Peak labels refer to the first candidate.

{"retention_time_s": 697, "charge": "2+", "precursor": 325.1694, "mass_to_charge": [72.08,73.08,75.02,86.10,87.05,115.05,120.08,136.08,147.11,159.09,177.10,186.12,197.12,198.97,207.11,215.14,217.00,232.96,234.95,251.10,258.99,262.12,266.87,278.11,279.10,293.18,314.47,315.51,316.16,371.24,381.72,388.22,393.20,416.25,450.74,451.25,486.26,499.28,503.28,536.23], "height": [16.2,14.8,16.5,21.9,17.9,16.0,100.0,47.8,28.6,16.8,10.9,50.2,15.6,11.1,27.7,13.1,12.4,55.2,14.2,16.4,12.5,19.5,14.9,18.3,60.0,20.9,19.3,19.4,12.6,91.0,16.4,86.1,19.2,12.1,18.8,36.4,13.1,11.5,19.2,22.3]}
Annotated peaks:
147.11,y1
388.22,y4
115.05,b2
262.12,b3
186.12,y2-H2O
120.08,F immonium
Best hit: GGFPSGK (prob. 50%); else other (prob. 50%)

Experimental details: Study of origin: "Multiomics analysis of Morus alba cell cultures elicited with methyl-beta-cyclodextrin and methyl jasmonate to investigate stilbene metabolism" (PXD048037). Source species: Morus alba. Sample details: material: suspension culture cells; extract: total protein, phenol extraction, tryptic digest. Peptides were generated by digestion with trypsin. Run on 6550 iFunnel Q-TOF LC/MS, fragmented with CID.